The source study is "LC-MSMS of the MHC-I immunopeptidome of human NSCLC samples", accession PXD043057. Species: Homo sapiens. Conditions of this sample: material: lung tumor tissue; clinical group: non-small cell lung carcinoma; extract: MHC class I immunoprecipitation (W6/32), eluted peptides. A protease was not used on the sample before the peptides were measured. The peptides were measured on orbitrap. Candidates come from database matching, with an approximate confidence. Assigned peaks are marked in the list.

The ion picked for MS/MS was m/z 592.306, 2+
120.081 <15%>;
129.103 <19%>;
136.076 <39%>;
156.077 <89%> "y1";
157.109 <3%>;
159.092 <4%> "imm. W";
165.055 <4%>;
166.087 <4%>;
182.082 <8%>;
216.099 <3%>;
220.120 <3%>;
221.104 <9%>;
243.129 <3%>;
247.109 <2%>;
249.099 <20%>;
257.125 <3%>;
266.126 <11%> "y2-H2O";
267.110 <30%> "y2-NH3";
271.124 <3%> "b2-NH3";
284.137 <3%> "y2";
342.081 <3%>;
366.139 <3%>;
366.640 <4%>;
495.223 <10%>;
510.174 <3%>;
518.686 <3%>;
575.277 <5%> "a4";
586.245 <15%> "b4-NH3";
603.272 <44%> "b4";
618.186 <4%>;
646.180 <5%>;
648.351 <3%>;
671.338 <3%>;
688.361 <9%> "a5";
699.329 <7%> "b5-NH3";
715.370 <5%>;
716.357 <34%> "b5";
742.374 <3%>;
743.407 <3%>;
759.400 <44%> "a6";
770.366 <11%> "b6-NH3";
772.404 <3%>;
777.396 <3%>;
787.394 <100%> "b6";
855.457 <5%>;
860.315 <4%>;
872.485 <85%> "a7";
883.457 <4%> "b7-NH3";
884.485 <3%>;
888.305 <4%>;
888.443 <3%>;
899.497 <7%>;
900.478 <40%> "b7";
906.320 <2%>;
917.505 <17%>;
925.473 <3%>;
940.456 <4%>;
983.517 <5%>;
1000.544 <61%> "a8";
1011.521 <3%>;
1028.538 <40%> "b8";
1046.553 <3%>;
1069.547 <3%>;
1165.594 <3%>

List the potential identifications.
1. RMWEIAIQH [99%]

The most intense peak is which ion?
Ion b6 is the peak at m/z 787.394: the first 6 residues (RMWEIA), charge 1+.

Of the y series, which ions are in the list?
y1 and y2.

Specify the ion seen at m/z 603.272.
The ion at m/z 603.272 is b4, corresponding to the first 4 residues (RMWE), charge 1+.

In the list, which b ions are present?
b4, b5, b6, b7 and b8.